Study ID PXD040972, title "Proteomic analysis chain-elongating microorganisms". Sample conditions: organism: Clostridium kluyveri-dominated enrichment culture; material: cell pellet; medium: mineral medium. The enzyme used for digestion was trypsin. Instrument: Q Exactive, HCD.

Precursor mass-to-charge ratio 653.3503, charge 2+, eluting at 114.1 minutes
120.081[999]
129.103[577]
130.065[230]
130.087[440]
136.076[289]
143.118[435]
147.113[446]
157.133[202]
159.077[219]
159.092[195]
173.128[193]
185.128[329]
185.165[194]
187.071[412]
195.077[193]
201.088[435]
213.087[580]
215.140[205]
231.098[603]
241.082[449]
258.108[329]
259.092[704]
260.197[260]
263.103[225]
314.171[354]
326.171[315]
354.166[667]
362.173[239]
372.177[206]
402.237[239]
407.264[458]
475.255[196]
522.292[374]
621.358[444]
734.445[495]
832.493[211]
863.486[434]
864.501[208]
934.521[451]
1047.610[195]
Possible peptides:
1) EELAEIVDFLK (0.99)
Calculated mass: 1304.6864 Da
Matched intensity: 70%
Bonds covered: 9 of 10
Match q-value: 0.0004
Explained peaks:
120.08 Imm-F
129.10 y1-H2O
130.09 y1-NH3
147.11 y1
157.13 internal LA-CO
185.13 internal LA
201.09 internal AE
231.10 a2
241.08 b2-H2O
259.09 b2
260.20 y2
263.10 internal DF
314.17 internal ELA
354.17 b3-H2O
362.17 internal VDF
372.18 b3
407.26 y3
475.26 internal IVDF
522.29 y4
621.36 y5
734.45 y6
863.49 y7
934.52 y8
1047.61 y9